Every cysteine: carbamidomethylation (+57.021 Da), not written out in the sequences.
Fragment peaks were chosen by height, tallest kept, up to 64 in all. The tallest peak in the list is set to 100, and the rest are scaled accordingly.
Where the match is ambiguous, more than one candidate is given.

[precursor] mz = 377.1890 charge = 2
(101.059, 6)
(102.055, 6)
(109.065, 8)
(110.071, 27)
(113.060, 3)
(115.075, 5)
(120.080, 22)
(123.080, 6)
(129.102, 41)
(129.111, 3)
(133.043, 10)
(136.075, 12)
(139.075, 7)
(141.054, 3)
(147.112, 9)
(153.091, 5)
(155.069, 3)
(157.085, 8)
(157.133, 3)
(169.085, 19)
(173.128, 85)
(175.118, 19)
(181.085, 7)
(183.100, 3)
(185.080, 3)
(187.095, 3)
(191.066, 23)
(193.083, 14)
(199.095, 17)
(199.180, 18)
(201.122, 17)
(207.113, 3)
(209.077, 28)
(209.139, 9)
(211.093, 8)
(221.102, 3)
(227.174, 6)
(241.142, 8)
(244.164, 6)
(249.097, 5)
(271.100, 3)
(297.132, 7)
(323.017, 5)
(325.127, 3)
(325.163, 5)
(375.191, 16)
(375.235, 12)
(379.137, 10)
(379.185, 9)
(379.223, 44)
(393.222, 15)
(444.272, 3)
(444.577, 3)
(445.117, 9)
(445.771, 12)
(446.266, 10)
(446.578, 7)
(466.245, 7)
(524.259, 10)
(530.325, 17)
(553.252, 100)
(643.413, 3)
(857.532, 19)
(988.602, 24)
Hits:
#1 TVWHGGP	50%
Peak annotations: 110.071 -> imm H | 173.128 -> a2 | 201.122 -> b2 | 524.259 -> b4 | 553.252 -> y5

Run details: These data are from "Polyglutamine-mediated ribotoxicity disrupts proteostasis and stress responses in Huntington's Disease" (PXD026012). The study's record names Homo sapiens and Mus musculus. Experimental condition: method: HCD, Orbitrap MS/MS peak list (MaxQuant). Proteolytic enzyme: trypsin. Fragment peaks have been charge-reduced to 1+ wherever their charge could be determined.